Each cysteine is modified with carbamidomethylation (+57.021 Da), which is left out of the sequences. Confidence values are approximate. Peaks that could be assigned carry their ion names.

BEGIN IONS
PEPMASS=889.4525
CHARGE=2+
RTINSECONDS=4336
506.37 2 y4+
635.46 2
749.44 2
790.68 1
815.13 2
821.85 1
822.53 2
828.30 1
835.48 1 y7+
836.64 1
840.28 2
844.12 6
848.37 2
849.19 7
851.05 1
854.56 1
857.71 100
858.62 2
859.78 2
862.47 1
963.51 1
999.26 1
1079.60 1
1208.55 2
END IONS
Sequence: M(+15.99)AVRNNLAGAEELFAR (confidence 90%)
PTMs: oxidation on M1; Precursor error: -2.1 ppm; Matched intensity: 2%; Cleavages seen: 2 of 15; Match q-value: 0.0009; Protein match: Clathrin heavy chain 1 (CLTC, P49951); Neutral mass: 1776.890 Da

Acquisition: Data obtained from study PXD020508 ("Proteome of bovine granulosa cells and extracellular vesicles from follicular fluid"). This sample is of Bos taurus origin. Experimental condition: material: follicular fluid extracellular vesicles; setting: small antral follicles 3-6 mm; extract: SDS-PAGE 10 bands, in-gel trypsin digest. The proteins underwent trypsin digestion. These spectra were measured on LTQ Orbitrap Velos. Fragment m/z values are accurate only to about 0.5.